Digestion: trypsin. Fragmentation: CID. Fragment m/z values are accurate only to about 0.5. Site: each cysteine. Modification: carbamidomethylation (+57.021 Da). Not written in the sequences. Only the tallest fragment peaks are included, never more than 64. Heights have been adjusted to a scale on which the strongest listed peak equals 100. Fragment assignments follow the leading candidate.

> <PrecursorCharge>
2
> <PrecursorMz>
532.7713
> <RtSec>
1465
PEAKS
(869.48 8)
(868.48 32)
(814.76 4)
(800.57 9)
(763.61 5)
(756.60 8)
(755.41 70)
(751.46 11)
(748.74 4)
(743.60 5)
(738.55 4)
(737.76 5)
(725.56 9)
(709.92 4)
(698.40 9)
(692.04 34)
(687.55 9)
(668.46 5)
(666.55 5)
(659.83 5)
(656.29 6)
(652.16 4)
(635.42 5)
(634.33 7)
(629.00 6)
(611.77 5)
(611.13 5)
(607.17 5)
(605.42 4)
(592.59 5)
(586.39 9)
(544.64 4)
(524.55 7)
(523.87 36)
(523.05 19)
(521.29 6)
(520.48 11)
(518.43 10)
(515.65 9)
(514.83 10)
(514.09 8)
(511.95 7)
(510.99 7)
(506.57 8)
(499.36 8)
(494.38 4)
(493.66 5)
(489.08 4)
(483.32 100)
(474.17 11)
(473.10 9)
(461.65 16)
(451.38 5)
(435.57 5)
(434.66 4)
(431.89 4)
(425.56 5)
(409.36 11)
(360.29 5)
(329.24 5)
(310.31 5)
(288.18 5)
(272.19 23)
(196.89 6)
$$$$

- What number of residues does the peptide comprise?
  It contains 10 residues.

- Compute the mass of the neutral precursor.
  Take the m/z, subtract 1.00728, multiply what remains by 2, and you get 1063.528 Da.

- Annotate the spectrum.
  y3 409.36 | y6 698.40 | y7 755.41 | y8 868.48 | y9²⁺ 483.32 | b3 310.31 | precursor-H2O²⁺ 523.87 | y7+i 756.60 | y8+i 869.48

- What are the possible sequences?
  VPIGSSDFSR [99%]